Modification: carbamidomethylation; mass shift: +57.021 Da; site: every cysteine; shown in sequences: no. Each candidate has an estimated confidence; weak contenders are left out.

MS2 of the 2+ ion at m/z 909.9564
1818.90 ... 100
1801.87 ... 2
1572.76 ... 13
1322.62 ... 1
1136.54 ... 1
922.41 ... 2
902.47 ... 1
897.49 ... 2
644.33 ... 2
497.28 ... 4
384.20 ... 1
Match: VFHIWK(hib)YDNFAHR [90%]
Mods: hydroxyisobutyrylation on K6
Elemental formula: C88H119N23O20
Calculated monoisotopic mass: 1817.9002 Da
Precursor mass error: -1.1 ppm
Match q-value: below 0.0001
Precursor neutral mass: 1817.898 Da
Stretches of unproven order: V1-F2, Y7-D8, N9-R13
What each peak is: 384.20 = b3 | 497.28 = b4 | 644.33 = y5 | 897.49 = b6 | 922.41 = y7 | 1136.54 = y8 | 1322.62 = y9 | 1572.76 = y11 | 1818.90 = prec

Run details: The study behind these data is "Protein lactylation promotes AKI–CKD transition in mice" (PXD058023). The specimen is from Mus musculus. The sample: material: kidney. The digesting enzyme was trypsin. The spectra were recorded on timsTOF Pro. Fragment m/z values are singly charged equivalents where a charge could be assigned, and as recorded otherwise.